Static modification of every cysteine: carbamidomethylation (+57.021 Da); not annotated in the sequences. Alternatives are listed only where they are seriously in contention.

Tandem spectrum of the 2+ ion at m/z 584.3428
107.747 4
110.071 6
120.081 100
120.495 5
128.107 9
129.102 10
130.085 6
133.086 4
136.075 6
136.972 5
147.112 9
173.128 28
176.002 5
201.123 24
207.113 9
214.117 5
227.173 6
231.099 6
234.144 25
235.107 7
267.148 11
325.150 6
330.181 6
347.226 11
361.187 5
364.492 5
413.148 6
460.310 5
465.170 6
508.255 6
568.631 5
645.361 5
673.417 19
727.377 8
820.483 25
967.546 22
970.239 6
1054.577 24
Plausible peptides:
1. LSFFNVLLSK (very high, 99%)
Theoretical neutral mass: 1166.6699 Da
Error: +0.9 ppm
Explained intensity: 76%
Bond coverage: 8 of 9
Order not shown by the fragments: N5-V6
Fragment matches:
  147.112 y1
  234.144 y2
  347.226 y3
  460.310 y4
  673.417 y6
  820.483 y7
  967.546 y8
  1054.577 y9
  201.123 b2
  129.102 y1-H2O
  130.085 y1-NH3
  330.181 b3-H2O
  173.128 a2
  207.113 internal-SF-CO
  214.117 internal-NV
  227.173 internal-LL
  235.107 internal-SF
  508.255 internal-FFNV
  120.081 imm(F)

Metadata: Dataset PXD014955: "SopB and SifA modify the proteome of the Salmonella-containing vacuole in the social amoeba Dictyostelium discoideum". Organisms in this study: Dictyostelium discoideum and Salmonella enterica subsp. enterica serovar Typhimurium str. 14028S. The sample: fraction: gel slice 6. Cleaved with trypsin. Instrument: Q Exactive, HCD.